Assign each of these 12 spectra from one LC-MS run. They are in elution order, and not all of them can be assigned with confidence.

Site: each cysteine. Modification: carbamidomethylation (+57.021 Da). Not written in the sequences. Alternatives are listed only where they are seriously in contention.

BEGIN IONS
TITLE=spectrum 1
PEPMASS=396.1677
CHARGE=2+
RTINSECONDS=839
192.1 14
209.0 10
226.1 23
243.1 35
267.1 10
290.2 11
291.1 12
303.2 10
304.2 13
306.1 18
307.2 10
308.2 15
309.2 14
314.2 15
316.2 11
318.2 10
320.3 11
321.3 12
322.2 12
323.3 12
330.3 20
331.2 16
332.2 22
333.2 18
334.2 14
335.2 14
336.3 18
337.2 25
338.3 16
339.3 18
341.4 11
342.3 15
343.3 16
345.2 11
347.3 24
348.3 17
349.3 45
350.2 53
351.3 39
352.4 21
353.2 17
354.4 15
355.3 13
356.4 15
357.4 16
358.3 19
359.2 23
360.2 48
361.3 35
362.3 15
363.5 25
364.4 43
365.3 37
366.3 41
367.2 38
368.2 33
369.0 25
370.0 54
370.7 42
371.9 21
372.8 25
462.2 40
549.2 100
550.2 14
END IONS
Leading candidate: unknown

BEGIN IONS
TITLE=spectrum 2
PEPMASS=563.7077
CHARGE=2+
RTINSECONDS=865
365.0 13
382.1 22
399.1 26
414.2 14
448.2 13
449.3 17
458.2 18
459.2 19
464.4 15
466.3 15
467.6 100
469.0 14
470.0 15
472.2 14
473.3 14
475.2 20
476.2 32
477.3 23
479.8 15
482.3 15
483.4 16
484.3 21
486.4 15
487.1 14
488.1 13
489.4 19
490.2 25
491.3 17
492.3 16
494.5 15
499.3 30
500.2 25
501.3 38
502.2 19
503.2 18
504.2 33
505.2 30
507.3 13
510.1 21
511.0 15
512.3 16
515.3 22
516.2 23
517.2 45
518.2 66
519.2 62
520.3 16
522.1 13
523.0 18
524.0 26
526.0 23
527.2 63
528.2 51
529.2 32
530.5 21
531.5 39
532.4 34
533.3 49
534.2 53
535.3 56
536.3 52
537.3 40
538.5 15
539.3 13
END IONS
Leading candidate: none found

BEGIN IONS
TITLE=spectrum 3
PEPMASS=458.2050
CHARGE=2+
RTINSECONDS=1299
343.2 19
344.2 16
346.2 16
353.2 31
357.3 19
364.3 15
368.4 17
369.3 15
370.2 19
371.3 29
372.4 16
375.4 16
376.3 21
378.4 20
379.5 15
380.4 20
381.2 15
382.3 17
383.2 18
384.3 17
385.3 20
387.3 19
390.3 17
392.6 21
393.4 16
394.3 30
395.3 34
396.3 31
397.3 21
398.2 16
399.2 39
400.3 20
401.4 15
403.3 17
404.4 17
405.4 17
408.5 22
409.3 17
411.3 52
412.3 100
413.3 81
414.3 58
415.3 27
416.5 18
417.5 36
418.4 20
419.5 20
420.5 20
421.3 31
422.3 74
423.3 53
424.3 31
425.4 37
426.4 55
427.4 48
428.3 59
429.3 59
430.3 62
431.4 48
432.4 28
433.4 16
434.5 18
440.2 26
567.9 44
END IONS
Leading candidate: unknown

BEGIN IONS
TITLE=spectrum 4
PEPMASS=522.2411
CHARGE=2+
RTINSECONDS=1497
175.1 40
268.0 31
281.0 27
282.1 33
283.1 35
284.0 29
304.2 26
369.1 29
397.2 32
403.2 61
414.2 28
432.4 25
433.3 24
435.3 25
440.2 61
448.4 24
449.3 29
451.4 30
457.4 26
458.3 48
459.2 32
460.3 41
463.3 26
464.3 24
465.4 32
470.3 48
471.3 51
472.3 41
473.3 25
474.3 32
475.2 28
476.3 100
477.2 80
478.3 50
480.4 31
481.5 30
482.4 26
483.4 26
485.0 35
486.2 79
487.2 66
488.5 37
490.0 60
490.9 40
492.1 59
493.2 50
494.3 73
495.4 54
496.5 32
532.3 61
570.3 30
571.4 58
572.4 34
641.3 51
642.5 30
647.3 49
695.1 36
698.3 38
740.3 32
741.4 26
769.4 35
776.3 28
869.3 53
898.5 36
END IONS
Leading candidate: [Gln->pyro-Glu]-QREDEVER (0.90)
Peaks accounted for: y1 175.1, b2 268.0, y2 304.2, a3 369.1, b3 397.2, y3 403.2, b7++ 435.3, y4 532.3, b5 641.3, y5 647.3, b6 740.3, y6 776.3, b7 869.3

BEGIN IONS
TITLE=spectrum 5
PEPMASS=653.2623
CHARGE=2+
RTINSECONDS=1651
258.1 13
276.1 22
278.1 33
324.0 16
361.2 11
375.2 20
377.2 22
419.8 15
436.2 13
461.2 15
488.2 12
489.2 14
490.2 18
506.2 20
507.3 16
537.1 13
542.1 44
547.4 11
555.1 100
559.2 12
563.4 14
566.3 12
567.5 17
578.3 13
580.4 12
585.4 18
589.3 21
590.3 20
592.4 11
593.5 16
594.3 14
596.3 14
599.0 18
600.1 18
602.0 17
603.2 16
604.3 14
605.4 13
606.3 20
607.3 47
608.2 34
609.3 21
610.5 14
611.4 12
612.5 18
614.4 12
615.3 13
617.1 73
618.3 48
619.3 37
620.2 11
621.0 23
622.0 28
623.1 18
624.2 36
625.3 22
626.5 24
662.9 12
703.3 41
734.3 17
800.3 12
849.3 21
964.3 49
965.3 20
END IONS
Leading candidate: GNGIDDDEEEGR (0.95)
Peaks accounted for: y3 361.2, y4 490.2, y6 734.3, y7 849.3, y8 964.3, y8 13C 965.3

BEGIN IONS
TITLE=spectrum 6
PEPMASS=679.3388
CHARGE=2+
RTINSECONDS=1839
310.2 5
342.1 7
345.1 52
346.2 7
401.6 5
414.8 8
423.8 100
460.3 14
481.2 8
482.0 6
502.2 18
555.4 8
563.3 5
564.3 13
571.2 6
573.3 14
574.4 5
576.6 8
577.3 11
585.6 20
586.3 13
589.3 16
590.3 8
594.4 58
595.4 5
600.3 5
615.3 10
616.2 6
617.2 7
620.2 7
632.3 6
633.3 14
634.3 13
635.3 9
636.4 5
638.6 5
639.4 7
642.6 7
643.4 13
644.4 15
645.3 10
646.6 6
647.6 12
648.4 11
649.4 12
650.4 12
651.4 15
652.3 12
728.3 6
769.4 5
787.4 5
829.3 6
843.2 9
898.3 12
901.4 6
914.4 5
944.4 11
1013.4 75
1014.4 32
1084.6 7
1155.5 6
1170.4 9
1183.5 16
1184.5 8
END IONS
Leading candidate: GLPEDTREDAVR (0.99)
Peaks accounted for: y3 345.1, y7++ 423.8, y4 460.3, y8++ 481.2, y5-H2O 571.2, y5 589.3, y5 13C 590.3, y10++ 594.4, y6-NH3 728.3, b7 769.4, y7-NH3 829.3, b8 898.3, y8-NH3 944.4, b9 1013.4, b9 13C 1014.4, a11 1155.5, b11 1183.5, b11 13C 1184.5

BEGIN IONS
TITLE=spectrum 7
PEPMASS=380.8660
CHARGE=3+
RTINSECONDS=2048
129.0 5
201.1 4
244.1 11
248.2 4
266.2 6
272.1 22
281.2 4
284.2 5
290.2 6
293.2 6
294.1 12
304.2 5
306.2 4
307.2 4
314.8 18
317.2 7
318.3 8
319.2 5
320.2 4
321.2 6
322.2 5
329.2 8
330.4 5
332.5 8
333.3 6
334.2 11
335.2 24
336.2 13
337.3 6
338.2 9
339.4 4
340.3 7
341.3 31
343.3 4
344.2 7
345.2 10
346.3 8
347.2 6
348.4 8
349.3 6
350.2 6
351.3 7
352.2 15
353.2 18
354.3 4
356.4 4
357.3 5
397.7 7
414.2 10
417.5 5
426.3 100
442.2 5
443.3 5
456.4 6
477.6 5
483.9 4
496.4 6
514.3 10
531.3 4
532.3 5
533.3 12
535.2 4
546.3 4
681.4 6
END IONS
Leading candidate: ECGINALHVK (0.80)
Peaks accounted for: b2-H2O 272.1, b2 290.2, y9+++ 338.2, y6++ 341.3, y8++ 426.3, y4 496.4, y6 681.4

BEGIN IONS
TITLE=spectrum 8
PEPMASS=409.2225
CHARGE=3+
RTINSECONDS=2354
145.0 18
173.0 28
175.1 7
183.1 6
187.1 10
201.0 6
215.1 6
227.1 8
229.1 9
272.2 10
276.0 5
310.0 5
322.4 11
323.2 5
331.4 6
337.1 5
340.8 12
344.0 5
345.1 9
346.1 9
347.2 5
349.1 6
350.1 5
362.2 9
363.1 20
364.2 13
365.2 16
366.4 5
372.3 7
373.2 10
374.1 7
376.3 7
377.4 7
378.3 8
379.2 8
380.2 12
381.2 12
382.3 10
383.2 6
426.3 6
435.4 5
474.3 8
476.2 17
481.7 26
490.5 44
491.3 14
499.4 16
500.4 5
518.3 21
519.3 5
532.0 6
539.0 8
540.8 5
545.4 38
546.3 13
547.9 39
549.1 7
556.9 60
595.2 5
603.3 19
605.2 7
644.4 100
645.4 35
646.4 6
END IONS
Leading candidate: LDQHTLETLR (0.90)
Peaks accounted for: y1 175.1, b2 229.1, y7++ 435.4, b4-H2O 476.2, y8-H2O++ 490.5, y8++ 499.4, y4 518.3, y4 13C 519.3, y9-H2O++ 547.9, y9++ 556.9, b5 595.2

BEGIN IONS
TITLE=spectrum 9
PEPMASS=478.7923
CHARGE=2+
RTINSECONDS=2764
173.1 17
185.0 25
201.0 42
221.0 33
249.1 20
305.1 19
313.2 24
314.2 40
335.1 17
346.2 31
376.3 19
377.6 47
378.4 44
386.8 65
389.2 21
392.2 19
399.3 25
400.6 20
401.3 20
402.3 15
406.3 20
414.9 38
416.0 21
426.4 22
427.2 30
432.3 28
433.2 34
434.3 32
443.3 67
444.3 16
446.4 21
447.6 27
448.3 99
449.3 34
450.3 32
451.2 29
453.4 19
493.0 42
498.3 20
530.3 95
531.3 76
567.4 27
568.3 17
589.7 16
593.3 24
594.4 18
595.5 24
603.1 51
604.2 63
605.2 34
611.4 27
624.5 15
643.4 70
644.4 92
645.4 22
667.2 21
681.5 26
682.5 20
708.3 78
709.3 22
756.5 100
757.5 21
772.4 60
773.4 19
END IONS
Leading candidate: AELLALAQK (0.98)
Peaks accounted for: a2 173.1, b2 201.0, b3 314.2, y3 346.2, a4 399.3, b4 427.2, y8++ 443.3, b5 498.3, y5 530.3, b6-H2O 593.3, b6 611.4, y6 643.4, y7 756.5, y7 13C 757.5

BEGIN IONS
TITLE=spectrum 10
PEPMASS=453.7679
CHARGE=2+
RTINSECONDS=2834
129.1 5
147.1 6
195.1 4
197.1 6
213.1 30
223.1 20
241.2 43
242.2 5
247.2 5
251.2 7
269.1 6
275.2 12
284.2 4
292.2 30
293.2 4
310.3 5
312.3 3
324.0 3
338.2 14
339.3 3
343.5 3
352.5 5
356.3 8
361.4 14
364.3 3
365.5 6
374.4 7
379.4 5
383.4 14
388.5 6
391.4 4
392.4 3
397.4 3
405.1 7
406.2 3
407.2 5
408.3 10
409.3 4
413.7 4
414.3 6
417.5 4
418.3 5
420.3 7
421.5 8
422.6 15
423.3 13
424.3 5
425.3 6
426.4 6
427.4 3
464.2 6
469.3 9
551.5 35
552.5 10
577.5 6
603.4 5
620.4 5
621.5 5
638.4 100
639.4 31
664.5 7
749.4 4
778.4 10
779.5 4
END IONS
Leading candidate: no confident match

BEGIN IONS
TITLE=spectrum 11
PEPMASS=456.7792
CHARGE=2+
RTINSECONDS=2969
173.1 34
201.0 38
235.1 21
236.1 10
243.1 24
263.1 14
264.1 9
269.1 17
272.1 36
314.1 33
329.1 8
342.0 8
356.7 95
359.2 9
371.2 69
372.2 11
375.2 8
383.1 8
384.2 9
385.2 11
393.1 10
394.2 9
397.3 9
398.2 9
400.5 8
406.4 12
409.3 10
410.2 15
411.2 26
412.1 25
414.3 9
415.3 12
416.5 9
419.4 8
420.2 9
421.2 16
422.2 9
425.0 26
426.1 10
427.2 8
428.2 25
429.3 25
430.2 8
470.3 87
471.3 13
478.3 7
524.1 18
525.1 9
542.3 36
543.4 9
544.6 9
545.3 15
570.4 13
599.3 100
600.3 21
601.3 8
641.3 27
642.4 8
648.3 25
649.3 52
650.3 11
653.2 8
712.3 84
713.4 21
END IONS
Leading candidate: SLLEVVPR (0.85)
Peaks accounted for: a2 173.1, b2 201.0, y2 272.1, b3 314.1, y6++ 356.7, y3 371.2, y3 13C 372.2, y4 470.3, y4 13C 471.3, b5 542.3, b5 13C 543.4, y5 599.3, y5 13C 600.3, b6 641.3, b6 13C 642.4, y6 712.3, y6 13C 713.4

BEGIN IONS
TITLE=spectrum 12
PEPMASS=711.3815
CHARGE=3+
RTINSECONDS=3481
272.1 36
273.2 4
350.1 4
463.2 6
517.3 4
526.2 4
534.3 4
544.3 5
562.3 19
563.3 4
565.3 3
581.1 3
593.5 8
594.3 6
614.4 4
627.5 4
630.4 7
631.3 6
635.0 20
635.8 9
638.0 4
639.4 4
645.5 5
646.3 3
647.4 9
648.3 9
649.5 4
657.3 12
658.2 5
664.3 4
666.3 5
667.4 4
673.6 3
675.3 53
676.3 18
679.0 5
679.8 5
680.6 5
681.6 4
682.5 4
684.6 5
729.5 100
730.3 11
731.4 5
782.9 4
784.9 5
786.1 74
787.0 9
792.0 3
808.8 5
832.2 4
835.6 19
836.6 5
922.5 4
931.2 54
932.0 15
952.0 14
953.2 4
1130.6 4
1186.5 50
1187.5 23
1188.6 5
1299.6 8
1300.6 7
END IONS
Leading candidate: FSDLVLPPFNPPPRPADPR (0.90)
Peaks accounted for: y2 272.1, b3 350.1, b4 463.2, b5-H2O 544.3, b5 562.3, b5 13C 563.3, b11++ 614.4, a6 647.4, b6-H2O 657.3, b6-H2O 13C 658.2, b6 675.3, b6 13C 676.3, y13++ 729.5, y14++ 786.1, y15++ 835.6, b17++ 931.2, b10 1130.6

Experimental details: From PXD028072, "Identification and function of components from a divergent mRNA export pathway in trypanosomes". Derived from Trypanosoma cruzi Dm28c. Recorded for this sample: strain: Dm28c; treatment: pull-down bait TcSub2. The peptides come from proteins digested with trypsin. Which instrument? LTQ Orbitrap XL ETD. Low-resolution MS/MS; allow 0.5 m/z on fragment masses.